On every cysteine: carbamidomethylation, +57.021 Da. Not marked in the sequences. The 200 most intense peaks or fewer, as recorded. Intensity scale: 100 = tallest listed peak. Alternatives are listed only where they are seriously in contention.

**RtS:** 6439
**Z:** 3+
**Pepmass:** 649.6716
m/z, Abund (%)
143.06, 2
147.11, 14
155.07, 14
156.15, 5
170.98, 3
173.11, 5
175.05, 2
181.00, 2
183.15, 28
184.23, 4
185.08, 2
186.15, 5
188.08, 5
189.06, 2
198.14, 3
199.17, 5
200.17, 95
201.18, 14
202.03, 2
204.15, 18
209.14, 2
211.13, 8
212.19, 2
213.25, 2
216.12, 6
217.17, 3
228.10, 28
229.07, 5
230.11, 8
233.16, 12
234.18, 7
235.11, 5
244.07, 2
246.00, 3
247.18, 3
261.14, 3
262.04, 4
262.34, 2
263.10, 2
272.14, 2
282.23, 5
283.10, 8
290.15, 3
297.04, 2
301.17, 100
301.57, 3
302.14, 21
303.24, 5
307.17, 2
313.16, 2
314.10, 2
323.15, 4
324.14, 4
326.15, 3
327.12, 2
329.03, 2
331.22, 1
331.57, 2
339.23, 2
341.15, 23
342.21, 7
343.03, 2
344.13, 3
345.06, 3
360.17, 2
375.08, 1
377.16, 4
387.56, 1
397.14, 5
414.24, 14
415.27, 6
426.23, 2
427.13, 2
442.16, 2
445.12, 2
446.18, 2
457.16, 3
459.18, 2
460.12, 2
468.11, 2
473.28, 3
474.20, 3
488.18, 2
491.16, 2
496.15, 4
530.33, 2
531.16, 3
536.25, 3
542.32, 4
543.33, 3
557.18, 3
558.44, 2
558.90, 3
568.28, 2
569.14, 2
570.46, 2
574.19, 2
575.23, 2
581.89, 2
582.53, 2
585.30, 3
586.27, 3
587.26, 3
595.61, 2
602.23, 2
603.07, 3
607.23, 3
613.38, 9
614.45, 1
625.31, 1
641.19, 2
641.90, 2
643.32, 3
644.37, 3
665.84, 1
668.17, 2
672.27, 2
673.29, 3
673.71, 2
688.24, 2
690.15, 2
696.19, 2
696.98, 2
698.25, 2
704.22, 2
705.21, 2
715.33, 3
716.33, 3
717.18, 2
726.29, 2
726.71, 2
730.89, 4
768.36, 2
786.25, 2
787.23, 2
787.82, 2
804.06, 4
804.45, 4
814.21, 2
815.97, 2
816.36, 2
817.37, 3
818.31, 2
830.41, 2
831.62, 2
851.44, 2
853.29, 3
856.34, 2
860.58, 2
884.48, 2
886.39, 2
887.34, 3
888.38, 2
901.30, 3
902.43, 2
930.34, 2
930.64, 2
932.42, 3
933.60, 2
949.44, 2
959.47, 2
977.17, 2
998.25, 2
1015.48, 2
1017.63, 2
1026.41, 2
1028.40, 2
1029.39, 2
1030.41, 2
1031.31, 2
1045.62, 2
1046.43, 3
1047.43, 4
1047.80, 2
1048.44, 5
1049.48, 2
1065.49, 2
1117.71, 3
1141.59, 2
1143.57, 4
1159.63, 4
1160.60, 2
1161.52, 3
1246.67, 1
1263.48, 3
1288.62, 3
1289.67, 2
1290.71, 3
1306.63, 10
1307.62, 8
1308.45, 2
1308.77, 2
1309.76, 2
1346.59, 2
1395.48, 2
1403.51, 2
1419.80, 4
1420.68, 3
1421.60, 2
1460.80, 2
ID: NLLFNDNTECLAKIPGK, probability 0.99
PTMs: only the fixed ones; Bonds covered: 11 of 16; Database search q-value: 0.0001; Protein: Lactotransferrin (Ltf, P08071); Position in protein: 656-672; Species: Mus musculus; Observed mass: 1945.993 Da
Fragment annotation:
  147.11 y1
  204.15 y2
  301.17 y3
  414.24 y4
  542.32 y5
  613.38 y6
  1015.48 y9
  673.29 y12 2+
  228.10 b2
  341.15 b3
  488.18 b4
  932.42 b8
  186.15 y2-H2O
  211.13 b2-NH3
  323.15 b3-H2O
  324.14 b3-NH3
  585.30 b5-NH3
  200.17 a2
  313.16 a3
  1306.63 a11
  614.45 y6 iso1
  933.60 b8 iso1

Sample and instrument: The sample was prepared from Mus musculus. Digestion protease: trypsin. Low-resolution MS/MS; allow 0.5 m/z on fragment masses.